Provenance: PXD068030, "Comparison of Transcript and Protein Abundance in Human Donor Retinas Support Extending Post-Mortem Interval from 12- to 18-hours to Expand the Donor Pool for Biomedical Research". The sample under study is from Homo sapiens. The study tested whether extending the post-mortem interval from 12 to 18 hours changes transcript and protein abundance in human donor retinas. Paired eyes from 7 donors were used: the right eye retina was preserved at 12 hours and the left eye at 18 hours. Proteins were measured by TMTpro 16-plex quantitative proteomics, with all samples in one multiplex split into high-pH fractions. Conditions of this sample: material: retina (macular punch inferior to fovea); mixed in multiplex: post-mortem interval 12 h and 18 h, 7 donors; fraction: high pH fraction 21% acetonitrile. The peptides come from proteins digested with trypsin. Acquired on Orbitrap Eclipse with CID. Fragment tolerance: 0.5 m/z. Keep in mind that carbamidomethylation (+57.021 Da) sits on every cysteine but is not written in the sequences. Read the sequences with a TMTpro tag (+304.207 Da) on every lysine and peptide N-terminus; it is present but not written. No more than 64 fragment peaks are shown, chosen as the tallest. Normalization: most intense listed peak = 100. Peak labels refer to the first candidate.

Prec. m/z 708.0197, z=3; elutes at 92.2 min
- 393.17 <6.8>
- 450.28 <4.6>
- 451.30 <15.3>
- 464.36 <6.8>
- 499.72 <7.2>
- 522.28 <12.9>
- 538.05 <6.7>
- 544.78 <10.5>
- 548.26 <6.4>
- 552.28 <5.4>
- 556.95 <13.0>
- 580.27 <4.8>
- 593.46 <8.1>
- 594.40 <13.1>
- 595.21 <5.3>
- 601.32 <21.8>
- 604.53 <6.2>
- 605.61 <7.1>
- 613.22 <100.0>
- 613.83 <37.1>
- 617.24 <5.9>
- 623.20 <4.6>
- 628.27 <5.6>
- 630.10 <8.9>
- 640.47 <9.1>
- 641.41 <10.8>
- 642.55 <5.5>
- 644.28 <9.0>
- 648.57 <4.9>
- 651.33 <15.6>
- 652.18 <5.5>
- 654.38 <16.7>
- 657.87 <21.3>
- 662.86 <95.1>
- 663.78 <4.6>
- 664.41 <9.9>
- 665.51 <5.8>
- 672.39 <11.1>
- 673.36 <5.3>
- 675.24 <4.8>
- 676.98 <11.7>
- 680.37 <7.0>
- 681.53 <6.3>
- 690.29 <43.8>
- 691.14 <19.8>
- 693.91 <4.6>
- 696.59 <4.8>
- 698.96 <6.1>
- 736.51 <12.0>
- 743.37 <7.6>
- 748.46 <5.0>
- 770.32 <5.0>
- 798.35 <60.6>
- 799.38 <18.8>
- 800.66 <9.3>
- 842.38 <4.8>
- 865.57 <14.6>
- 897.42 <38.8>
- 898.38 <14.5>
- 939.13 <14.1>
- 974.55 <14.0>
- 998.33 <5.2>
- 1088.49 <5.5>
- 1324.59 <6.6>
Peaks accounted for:
393.17  y3
522.28  y4
556.95  b7^2
613.22  b8^2
651.33  y5
652.18  y5 13C
662.86  b9^2
736.51  b10^2
798.35  y6
799.38  y6 13C
865.57  b12^2
897.42  y7
898.38  y7 13C
939.13  b13^2
974.55  b14^2
998.33  b6
1324.59  b9
Assignment: ESYQDANLVFEEFAR (prob. 90%)
Theoretical neutral mass: 2121.0339 Da
Precursor error: +1.6 ppm
Share of listed intensity explained: 50%
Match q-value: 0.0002